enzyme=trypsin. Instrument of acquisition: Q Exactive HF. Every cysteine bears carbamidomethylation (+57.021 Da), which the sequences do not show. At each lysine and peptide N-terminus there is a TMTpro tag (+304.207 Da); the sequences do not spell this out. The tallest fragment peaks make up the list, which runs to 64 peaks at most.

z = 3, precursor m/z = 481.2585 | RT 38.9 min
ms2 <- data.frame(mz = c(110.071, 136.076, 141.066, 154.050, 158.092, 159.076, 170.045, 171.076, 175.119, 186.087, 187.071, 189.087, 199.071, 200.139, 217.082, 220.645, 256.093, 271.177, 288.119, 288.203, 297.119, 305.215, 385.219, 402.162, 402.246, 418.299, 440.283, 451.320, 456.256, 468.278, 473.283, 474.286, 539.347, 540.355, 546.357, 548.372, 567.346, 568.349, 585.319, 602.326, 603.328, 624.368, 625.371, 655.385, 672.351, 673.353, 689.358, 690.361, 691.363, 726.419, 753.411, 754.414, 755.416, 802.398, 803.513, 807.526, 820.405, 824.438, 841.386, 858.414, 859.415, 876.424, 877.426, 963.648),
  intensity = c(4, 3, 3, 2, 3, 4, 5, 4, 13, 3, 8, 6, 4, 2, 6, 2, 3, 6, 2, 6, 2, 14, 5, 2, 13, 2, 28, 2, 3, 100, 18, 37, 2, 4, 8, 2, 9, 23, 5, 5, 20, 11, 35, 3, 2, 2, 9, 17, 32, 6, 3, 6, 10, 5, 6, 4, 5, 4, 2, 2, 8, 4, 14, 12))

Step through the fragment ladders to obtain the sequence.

A neutral mass of 1440.754 Da follows from the precursor at m/z 481.2585 with charge 3+.

With water plus a proton (19.018) as the starting point, the y ladder from the C-terminus reads:
y1 175.119: +156.101 = R
y2 288.203: +113.084 = L/I
y3 402.246: +114.043 = N
y4 473.283: +71.037 = A
y5 602.326: +129.043 = E
y6 689.358: +87.032 = S
Step from the last y ion to MH+: 752.40 = a stretch of undetermined residues

b series, N-terminal end first, starting from the mass of a proton (1.007):
b1 468.278: +467.271 = Y with the terminal +304.21
b2 567.346: +99.068 = V
b3 624.368: +57.022 = G
b4 753.411: +129.043 = E

For the matched peptide, YVGESEANIR, the calculated mass is 1440.753 Da. Telling L from I takes more than these masses.

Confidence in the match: confident, 99%
Annotation:
m/z 136.076: Y immonium
m/z 158.092: y1-NH3
m/z 175.119: y1
m/z 271.177: y2-NH3
m/z 288.119: int(SEA)
m/z 288.203: y2
m/z 305.215: cleaved tag
m/z 385.219: y3-NH3
m/z 402.162: int(SEAN)
m/z 402.246: y3
m/z 440.283: a1
m/z 456.256: y4-NH3
m/z 468.278: b1
m/z 473.283: y4
m/z 539.347: a2
m/z 567.346: b2
m/z 602.326: y5
m/z 624.368: b3
m/z 689.358: y6
m/z 753.411: b4